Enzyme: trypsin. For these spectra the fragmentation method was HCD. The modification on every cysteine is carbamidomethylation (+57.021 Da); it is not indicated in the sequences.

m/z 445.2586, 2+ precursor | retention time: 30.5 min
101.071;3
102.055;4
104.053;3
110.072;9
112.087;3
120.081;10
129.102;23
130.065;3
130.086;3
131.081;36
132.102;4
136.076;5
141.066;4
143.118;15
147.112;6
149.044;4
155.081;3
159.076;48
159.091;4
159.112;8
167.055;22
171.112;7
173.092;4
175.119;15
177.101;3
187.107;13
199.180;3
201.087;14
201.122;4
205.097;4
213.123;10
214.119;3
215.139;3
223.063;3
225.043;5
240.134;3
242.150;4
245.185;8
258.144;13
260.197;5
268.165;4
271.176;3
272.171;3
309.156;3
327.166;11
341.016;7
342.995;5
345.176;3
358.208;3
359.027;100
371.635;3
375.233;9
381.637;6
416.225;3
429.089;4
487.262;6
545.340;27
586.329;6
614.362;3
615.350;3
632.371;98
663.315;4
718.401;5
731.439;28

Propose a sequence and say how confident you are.
SAVSVASLR (confident)

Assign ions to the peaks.
175.119 y(1), 375.233 y(3), 545.340 y(5), 632.371 y(6), 731.439 y(7), 159.076 b(2), 258.144 b(3), 345.176 b(4), 271.176 y(2)-NH3, 358.208 y(3)-NH3, 614.362 y(6)-H2O, 615.350 y(6)-NH3, 141.066 b(2)-H2O, 240.134 b(3)-H2O, 327.166 b(4)-H2O, 131.081 a(2), 143.118 internal AV-CO, 159.112 internal VS-CO, 171.112 internal AV, 187.107 internal VS, 201.122 internal SL, 112.087 imm R-NH3

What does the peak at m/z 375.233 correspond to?
What appears at m/z 375.233 is y(3), namely the last 3 residues (SLR), charge 1+.

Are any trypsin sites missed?
No missed cleavages.